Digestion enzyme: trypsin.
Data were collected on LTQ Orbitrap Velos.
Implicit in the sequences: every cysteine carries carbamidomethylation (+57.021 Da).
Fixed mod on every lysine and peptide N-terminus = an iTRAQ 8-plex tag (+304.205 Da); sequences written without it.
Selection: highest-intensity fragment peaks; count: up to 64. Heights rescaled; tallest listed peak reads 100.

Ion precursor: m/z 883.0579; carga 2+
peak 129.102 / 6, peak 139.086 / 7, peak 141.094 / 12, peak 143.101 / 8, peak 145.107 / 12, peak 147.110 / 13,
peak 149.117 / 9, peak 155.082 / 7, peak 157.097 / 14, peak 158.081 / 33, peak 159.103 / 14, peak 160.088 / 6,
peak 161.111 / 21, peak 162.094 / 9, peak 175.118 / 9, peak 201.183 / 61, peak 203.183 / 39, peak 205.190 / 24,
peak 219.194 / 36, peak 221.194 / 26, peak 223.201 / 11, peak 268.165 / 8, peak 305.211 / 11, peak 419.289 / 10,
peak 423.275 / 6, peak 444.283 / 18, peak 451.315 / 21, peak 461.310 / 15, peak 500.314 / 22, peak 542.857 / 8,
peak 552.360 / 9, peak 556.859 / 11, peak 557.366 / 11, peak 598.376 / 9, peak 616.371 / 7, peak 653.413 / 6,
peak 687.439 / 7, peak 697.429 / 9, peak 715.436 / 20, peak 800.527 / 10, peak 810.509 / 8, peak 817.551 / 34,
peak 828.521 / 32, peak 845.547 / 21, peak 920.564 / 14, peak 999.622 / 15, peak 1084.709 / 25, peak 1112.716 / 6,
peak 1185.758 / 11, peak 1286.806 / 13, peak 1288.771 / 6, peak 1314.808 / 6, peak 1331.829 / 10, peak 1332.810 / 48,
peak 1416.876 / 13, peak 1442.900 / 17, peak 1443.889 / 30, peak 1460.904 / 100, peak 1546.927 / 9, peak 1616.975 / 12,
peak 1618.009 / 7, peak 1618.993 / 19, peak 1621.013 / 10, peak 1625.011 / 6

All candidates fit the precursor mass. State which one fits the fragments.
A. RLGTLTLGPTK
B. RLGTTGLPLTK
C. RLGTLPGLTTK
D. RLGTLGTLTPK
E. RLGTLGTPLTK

Chosen: C (RLGTLPGLTTK). For the b and y ions, the match counts are 7 for A, 4 for B, 12 for C, 6 for D and 7 for E.

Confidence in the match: 99%
Fragment matches: 817.551: a5; 828.521: b5-NH3; 1084.709: a8; 500.314: b7 2+; 451.315: y1; 845.547: b5; 715.436: b4-NH3; 999.622: b7; 461.310: b1; 920.564: y6; 1286.806: y10-H2O; 557.366: b2-NH3; 556.859: b8 2+; 305.211: cleaved tag; 598.376: b9-H2O 2+; 552.360: y2; 268.165: internal-LPG; 1112.716: b8; 653.413: y3; 1314.808: b10; 423.275: b5 2+